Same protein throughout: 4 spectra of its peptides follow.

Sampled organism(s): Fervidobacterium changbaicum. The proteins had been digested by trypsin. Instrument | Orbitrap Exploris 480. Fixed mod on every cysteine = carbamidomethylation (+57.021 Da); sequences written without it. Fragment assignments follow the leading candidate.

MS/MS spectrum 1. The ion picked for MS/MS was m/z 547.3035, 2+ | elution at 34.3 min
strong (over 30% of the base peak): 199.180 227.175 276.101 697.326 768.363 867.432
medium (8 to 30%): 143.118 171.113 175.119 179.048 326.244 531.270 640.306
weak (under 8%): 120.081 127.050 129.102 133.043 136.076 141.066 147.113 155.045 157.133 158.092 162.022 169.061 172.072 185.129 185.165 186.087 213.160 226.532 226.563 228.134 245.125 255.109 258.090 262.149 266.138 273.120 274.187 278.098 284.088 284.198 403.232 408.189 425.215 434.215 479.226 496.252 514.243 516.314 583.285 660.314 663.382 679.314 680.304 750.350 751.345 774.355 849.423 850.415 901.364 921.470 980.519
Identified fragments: 175.119 y1 | 262.149 y2 | 425.215 y3 | 496.252 y4 | 583.285 y5 | 640.306 y6 | 697.326 y7 | 768.363 y8 | 867.432 y9 | 434.215 y9^2 | 980.519 y10 | 227.175 b2 | 326.244 b3 | 158.092 y1-NH3 | 245.125 y2-NH3 | 408.189 y3-NH3 | 479.226 y4-NH3 | 679.314 y7-H2O | 680.304 y7-NH3 | 750.350 y8-H2O | 849.423 y9-H2O | 199.180 a2 | 143.118 internal-VA-CO | 171.113 internal-VA | 185.165 internal-IV-CO | 186.087 internal-AGG | 213.160 internal-IV | 228.134 internal-VAG | 273.120 internal-AGGS | 284.198 internal-IVA | 136.076 Y immonium
Rank 1: IIVAGGSAYSR (confidence 0.99)

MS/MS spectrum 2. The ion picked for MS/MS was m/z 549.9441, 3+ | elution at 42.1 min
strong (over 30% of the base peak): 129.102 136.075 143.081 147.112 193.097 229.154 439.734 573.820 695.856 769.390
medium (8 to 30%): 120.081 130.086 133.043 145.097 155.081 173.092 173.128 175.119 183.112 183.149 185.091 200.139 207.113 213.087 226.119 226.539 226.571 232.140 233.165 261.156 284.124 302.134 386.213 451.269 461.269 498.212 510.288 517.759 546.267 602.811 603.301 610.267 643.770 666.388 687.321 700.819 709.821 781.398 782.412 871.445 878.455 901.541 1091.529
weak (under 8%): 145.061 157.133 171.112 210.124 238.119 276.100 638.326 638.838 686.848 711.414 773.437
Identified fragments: 147.112 y1 | 261.156 y2 | 461.269 y4 | 711.414 y6 | 871.445 y7 | 517.759 y8^2 | 1091.529 y9 | 546.267 y9^2 | 602.811 y10^2 | 638.326 y11^2 | 143.081 b2 | 129.102 y1-H2O | 130.086 y1-NH3 | 284.124 internal-AET-H2O | 302.134 internal-AET | 451.269 internal-HITV | 133.043 C(cam) immonium | 136.075 Y immonium
Rank 1: AAETALGYCHITVNK (confidence 0.99)

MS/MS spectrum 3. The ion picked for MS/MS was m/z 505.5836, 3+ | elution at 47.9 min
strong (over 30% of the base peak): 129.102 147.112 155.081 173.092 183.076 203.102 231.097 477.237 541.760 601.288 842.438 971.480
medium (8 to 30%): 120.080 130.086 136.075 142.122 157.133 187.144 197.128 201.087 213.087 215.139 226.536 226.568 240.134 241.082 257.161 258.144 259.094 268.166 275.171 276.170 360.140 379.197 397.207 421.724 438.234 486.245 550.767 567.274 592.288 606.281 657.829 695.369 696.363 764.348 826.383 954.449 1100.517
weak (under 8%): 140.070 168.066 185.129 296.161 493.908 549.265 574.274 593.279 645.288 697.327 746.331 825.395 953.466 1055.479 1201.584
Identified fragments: 147.112 y1 | 275.171 y2 | 438.234 y3 | 567.274 y4 | 695.369 y5 | 842.438 y6 | 421.724 y6^2 | 971.480 y7 | 486.245 y7^2 | 1100.517 y8 | 550.767 y8^2 | 601.288 y9^2 | 657.829 y10^2 | 201.087 b2 | 129.102 y1-H2O | 130.086 y1-NH3 | 257.161 y2-H2O | 258.144 y2-NH3 | 549.265 y4-H2O | 953.466 y7-H2O | 954.449 y7-NH3 | 477.237 y7-H2O^2 | 541.760 y8-H2O^2 | 592.288 y9-H2O^2 | 183.076 b2-H2O | 296.161 b3-H2O | 397.207 b4-H2O | 173.092 a2 | 157.133 internal-AL-CO | 185.129 internal-AL | 187.144 internal-LT-CO | 197.128 internal-LT-H2O | 203.102 internal-TE-CO | 213.087 internal-TE-H2O | 215.139 internal-LT | 231.097 internal-TE | 241.082 internal-EE-H2O | 259.094 internal-EE | 276.170 internal-FK | 360.140 internal-TEE | 120.080 F immonium | 136.075 Y immonium
Rank 1: EALTEEFKEYQK (confidence 0.99)

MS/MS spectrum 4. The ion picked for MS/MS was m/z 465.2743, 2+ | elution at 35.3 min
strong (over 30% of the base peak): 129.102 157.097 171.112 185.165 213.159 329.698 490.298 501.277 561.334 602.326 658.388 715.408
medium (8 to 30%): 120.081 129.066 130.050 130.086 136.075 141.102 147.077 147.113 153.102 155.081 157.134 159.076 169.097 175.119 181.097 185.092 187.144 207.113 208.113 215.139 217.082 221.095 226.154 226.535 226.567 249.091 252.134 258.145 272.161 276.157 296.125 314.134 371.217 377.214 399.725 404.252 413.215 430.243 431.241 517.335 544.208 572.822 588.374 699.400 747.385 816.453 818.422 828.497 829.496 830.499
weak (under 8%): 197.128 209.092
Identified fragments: 175.119 y1 | 377.214 y3 | 490.298 y4 | 561.334 y5 | 658.388 y6 | 329.698 y6^2 | 816.453 y8 | 171.112 b2 | 272.161 b3 | 371.217 y7-H2O^2 | 399.725 y8-H2O^2 | 153.102 b2-H2O
Rank 1: LGTPALTTR (confidence 0.99)
Likely also present: M(ox)TPSELEALKEK/3 at m/z 464.57, with 147.113 y1 | 249.091 b2 | 276.157 y2 | 404.252 y3 | 517.335 y4 | 588.374 y5 | 830.499 y7

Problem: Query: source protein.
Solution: Serine hydroxymethyltransferase (glyA, A0ABX5QPU7).

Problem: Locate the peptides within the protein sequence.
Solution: IIVAGGSAYSR (167-177), EALTEEFKEYQK (274-285), AAETALGYCHITVNK (328-342), LGTPALTTR (360-368).

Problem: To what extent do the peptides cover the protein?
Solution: 47 of 425 residues; coverage 11%.